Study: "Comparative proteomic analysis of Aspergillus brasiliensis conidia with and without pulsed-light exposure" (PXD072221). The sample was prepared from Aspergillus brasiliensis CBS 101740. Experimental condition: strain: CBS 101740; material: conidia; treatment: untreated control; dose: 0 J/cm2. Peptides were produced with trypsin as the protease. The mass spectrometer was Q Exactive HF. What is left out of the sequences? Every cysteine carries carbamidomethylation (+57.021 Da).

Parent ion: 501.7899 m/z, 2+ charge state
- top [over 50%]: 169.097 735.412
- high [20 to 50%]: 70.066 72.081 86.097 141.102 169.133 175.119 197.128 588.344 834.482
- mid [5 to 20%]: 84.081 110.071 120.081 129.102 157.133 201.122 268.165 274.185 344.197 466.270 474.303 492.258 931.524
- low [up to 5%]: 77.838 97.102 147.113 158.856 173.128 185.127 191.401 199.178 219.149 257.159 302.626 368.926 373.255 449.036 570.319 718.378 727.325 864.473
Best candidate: APVFNTVVR
Posterior probability: 0.99
PTMs: none
Formula: C46H75N13O12
Matched intensity: 83%
Bonds covered: 8 of 8
From protein: alcohol dehydrogenase (ASPBRDRAFT_58052, A0A1L9UAX2)
Position in protein: 281-289
Ions assigned: y6 735.412, b2 169.097, immonium P 70.066, y7 834.482, int PV-CO 169.133, a2 141.102, y5 588.344, immonium V 72.081, int PV 197.128, y1 175.119, y8++ 466.270, b3 268.165, immonium F 120.081, y4 474.303, y8 931.524, int TV 201.122, int PVF 344.197, y2 274.185, y2-NH3 257.159, int TV-CO 173.128, y3 373.255